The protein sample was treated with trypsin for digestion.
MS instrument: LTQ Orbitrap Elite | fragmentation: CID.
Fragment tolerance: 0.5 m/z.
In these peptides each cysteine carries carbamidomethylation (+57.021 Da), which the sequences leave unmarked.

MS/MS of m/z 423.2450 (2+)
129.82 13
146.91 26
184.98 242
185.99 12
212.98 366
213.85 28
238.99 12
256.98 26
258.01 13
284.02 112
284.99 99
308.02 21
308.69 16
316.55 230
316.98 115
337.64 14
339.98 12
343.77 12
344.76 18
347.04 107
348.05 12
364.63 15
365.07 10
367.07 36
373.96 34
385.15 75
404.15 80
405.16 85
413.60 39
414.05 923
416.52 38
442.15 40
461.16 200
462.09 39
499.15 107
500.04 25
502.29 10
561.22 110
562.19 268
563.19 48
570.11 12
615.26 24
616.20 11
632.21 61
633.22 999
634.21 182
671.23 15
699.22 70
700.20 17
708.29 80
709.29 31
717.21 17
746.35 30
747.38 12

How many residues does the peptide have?
9 residues in total.

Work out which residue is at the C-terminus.
R, arginine.

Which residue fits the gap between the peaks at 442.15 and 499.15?
The difference is 57.00, which corresponds to glycine (G), residue mass 57.02.

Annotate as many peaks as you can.
y3 = 347.04 | y4 = 404.15 | y5 = 461.16 | y6 = 562.19 | y7 = 633.22 | y7(2+) = 316.98 | y8 = 746.35 | b2 = 212.98 | b3 = 284.02 | b4 = 385.15 | b5 = 442.15 | b6 = 499.15 | y7-H2O = 615.26 | b4-H2O = 367.07 | a2 = 184.98 | precursor-H2O(2+) = 414.05 | y5+i = 462.09 | b6+i = 500.04 | y6+i = 563.19 | y7+i = 634.21 | y8+i = 747.38

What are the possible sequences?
{"VLATGGTAR": "99%"}

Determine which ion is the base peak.
Peak m/z 633.22 -> y7: the last 7 residues (ATGGTAR), charge 1+.

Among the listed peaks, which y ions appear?
y3, y4, y5, y6, y7 and y8.

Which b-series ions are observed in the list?
b2, b3, b4, b5 and b6.

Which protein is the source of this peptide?
Carbamoyl phosphate synthase large chain (carB, A0A154IBE9, Rhizobium leguminosarum), residues 1061 to 1069; it is shared, with other genes numbering 1.